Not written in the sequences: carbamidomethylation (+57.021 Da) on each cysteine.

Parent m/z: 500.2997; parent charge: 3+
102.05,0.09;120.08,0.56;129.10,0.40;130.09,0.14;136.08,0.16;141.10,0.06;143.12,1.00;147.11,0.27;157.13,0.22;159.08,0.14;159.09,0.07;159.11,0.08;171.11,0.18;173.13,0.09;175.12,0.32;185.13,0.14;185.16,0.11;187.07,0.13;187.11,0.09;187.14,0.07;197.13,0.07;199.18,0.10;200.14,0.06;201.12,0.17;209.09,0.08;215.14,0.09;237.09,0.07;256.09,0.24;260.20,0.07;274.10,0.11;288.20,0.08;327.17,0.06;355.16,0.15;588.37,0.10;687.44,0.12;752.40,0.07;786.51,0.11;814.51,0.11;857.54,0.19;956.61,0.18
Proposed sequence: GIDASVVAVVAELKK 98%
Precursor mass error: +0.4 ppm
Share of listed intensity explained: 48%
Cleavages seen: 7 of 14
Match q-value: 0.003
Labelled peaks:
immonium E 102.05
y1-H2O 129.10
y1-NH3 130.09
a2 143.12
y1 147.11
b2 171.11
int(DAS-H2O) 256.09
int(DAS) 274.10
y5 588.37
y6 687.44
y7 786.51
y8 857.54
y9 956.61

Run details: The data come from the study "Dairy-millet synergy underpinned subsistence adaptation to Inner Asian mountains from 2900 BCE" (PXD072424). Recorded for this sample: organism: Homo sapiens; material: dental calculus; extract: EDTA demineralization, FASP tryptic digest. Digestion was done with trypsin. Run on Q Exactive HF.